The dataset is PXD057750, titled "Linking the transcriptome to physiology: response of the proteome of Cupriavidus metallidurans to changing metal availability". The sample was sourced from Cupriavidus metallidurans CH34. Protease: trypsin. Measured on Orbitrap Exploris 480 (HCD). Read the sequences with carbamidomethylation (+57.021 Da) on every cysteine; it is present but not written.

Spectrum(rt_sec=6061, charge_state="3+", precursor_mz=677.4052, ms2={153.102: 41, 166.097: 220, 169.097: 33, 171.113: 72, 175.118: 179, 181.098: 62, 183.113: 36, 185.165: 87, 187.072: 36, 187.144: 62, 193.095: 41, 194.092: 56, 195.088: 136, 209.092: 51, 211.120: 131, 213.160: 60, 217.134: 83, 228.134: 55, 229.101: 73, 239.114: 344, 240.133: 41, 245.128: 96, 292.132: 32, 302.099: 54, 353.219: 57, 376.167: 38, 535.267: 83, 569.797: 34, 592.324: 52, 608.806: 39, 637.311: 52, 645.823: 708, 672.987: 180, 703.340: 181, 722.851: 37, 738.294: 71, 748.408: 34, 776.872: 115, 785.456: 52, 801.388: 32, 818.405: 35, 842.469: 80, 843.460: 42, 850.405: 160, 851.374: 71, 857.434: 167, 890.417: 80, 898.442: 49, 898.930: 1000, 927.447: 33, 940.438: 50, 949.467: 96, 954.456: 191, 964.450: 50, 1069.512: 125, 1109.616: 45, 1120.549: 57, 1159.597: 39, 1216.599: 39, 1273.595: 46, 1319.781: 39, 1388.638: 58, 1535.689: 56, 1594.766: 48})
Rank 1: IVLQEKPIPAVGPTDALIR (highly likely)
Chemical formula: C93H160N24O26 | Protein: Alcohol dehydrogenase, zinc-binding (adh, Q1LBH2) | Location: 15-33 | Species: Cupriavidus metallidurans
Annotation:
y1+: 175.118
a2+: 185.165
b2+: 213.160
y7+: 785.456
y8+: 842.469
y11+: 1109.616
y13+: 1319.781